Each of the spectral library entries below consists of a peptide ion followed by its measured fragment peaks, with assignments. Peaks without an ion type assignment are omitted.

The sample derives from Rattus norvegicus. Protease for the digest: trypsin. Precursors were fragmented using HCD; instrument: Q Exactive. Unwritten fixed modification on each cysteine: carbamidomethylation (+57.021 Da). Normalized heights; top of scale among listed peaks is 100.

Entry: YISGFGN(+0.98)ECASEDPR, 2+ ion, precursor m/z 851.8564
158.091 2 y1-NH3
175.120 10 y1
249.160 29 a2
255.146 2 y2-NH3
272.172 100 y2
277.156 9 b2
292.130 4 int(SGF)
364.187 2 b3
387.193 2 y3
603.268 3 y5
674.312 3 y6
834.343 6 y7
963.385 5 y8
1078.406 5 y9
1135.430 12 y10
1339.535 3 y12
1426.563 7 y13
Conf.: 99%

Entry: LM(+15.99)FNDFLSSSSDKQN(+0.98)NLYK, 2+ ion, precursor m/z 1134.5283
147.113 20 y1
261.126 64 b2
310.177 49 y2
377.143 27 int(FND)
408.195 15 b3
423.262 15 y3
537.302 45 y4
573.263 15 b5-CH4SO
619.246 15 b5-H2O
637.263 21 b5
652.328 39 y5
720.332 19 b6-CH4SO
780.387 18 y6
897.419 12 b7
908.472 29 y7
1110.548 22 y9
1197.570 21 y10
1284.593 39 y11
1353.628 11 y12-H2O
1354.600 13 y12-NH3
1371.635 100 y12
1484.719 47 y13
1631.766 33 y14
1746.813 20 y15
1843.823 14 y16-NH3
2007.895 15 y17
Conf.: 95%